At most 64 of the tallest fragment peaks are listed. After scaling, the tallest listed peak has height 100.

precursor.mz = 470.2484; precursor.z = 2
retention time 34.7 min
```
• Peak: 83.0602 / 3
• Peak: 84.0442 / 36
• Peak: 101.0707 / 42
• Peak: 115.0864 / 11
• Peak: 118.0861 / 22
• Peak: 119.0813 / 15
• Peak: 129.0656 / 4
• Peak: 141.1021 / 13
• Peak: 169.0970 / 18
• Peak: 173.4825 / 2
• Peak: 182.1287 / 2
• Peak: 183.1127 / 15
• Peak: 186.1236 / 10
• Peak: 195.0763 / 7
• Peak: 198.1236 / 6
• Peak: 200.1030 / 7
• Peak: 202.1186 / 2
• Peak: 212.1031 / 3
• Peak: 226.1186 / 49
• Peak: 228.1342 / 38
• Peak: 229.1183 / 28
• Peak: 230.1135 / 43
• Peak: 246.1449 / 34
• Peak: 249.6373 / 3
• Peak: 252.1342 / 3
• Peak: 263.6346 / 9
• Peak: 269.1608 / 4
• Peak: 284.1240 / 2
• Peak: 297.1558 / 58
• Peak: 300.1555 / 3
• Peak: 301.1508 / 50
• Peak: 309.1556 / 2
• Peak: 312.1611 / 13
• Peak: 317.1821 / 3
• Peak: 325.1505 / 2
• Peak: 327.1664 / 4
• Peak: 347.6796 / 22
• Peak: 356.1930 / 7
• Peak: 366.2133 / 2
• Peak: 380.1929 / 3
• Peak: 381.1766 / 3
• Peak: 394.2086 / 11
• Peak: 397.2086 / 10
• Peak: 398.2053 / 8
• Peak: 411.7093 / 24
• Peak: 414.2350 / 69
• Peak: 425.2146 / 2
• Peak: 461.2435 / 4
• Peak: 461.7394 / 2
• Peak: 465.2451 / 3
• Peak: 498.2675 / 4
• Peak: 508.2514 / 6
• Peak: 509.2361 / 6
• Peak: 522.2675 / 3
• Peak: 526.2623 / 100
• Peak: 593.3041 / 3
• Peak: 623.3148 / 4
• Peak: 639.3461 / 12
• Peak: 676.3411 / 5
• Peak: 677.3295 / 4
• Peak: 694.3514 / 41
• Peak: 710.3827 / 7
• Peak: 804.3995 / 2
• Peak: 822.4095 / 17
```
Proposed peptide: TQAPQPAQV, high
PTMs: none
Elemental formula: C40H66N12O14
Calculated monoisotopic mass: 938.4821 Da
Precursor error: +0.1 ppm
Share of listed intensity explained: 82%
Backbone bonds with an ion: 7 of 8
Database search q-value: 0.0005
Protein match: E1A-binding protein p400 (EP400, Q96L91)
Measured neutral mass: 938.482 Da
Stretches of unproven order: T1-Q2
Peak identities: imm. Q-NH3 = 84.0442, imm. Q = 101.0707, y1 = 118.0861, AP-CO internal = 141.1021, AP internal = 169.0970, PQ-CO internal = 198.1236, QA internal = 200.1030, a2 = 202.1186, b2-H2O = 212.1031, PQ internal = 226.1186, y2-H2O = 228.1342, y2-NH3 = 229.1183, b2 = 230.1135, y2 = 246.1449, b3-NH3 = 284.1240, QAP internal = 297.1558, y3-NH3 = 300.1555, b3 = 301.1508, y3 = 317.1821, b4-H2O = 380.1929, b4-NH3 = 381.1766, APQP internal = 394.2086, y4-NH3 = 397.2086, b4 = 398.2053, y4 = 414.2350, QAPQ internal = 425.2146, precursor-H2O^2 = 461.2435, precursor-NH3^2 = 461.7394, a5 = 498.2675, b5-H2O = 508.2514, b5-NH3 = 509.2361, PQPAQ internal = 522.2675, b5 = 526.2623, b6 = 623.3148, y6 = 639.3461, b7-H2O = 676.3411, b7-NH3 = 677.3295, b7 = 694.3514, y7 = 710.3827, b8-H2O = 804.3995, b8 = 822.4095

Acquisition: The sample under study is from Homo sapiens. Sample details: run type: fraction series; strain: SK-N-MC expressing HLA-A*02:01; material: cells; health: Ewing sarcoma; treatment: interferon gamma; dose: 100 IU/mL; time: 24 h; extract: HLA class I peptides (bb7.2 immunoprecipitation); fraction: 9. The spectra come from peptides that were not subjected to protease digestion. For these measurements the instrument was Orbitrap Fusion and fragmentation was done by HCD.